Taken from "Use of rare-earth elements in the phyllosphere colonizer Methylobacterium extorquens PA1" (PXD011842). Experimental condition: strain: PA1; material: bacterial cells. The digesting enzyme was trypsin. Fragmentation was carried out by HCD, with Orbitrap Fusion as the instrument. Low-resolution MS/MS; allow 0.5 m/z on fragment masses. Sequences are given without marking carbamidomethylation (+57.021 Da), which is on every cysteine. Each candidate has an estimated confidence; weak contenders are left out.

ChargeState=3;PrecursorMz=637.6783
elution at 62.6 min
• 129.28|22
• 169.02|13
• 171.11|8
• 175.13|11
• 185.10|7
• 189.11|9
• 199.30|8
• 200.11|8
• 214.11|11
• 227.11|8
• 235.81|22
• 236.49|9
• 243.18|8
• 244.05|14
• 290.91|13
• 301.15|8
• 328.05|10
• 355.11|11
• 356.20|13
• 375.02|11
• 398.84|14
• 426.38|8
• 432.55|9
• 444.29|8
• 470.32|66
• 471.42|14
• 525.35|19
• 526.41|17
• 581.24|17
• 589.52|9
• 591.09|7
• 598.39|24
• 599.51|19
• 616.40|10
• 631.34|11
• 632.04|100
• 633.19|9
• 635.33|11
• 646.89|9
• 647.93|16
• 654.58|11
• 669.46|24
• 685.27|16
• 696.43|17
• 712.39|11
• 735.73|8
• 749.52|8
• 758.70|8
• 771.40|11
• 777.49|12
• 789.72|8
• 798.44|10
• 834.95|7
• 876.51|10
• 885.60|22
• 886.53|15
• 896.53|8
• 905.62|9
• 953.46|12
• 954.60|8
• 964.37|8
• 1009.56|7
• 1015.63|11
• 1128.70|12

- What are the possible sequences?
  * QDEAVKILESEAQPVVR, probability 0.99

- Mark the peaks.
  175.13 y1; 227.11 b2-17; 235.81 y4(2+); 244.05 b2; 355.11 b3-18; 356.20 b3-17 or y3-17; 444.29 b4; 470.32 y4; 471.42 y4 M+1; 525.35 b5-18; 598.39 y5; 632.04 precursor-18(3+); 669.46 y6; 712.39 b13-18(2+); 798.44 y7; 834.95 y15(2+); 885.60 y8; 886.53 y8 M+1; 1009.56 b9-17